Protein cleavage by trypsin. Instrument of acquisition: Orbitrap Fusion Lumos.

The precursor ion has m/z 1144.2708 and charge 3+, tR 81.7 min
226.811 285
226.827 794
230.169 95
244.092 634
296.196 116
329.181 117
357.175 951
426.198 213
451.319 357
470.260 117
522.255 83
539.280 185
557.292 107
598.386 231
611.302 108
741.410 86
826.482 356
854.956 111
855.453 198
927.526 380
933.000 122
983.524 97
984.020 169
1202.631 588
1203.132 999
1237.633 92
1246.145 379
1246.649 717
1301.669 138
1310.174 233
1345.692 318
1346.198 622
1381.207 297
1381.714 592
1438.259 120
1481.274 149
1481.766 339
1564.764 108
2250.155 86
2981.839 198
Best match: NELLSLAAQSPNQVTGVRPNGLEDTPMFK[TMTpro] (confidence 0.99)
Modified residues: a TMTpro tag on K29
Elemental formula: C143[13C]7H245N39[15N]2O48S
Theoretical neutral mass: 3429.7887 Da
Bond coverage: 16 of 28
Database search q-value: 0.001
Annotation: 244.092 b2, 329.181 a3, 357.175 b3, 451.319 y1, 470.260 b4, 539.280 b5-18, 557.292 b5, 598.386 y2, 741.410 b7, 826.482 y4, 854.956 y12(2+), 855.453 y12(2+) iso1, 927.526 y5, 933.000 y14(2+), 983.524 y15(2+), 984.020 y15(2+) iso1, 1202.631 y19(2+), 1203.132 y19(2+) iso1, 1237.633 y20-17(2+), 1246.145 y20(2+), 1246.649 y20(2+) iso1, 1301.669 y21-17(2+), 1310.174 y21(2+), 1345.692 y22(2+), 1346.198 y22(2+) iso1, 1381.207 y23(2+), 1381.714 y23(2+) iso1, 1481.274 y25(2+), 1481.766 y25(2+) iso1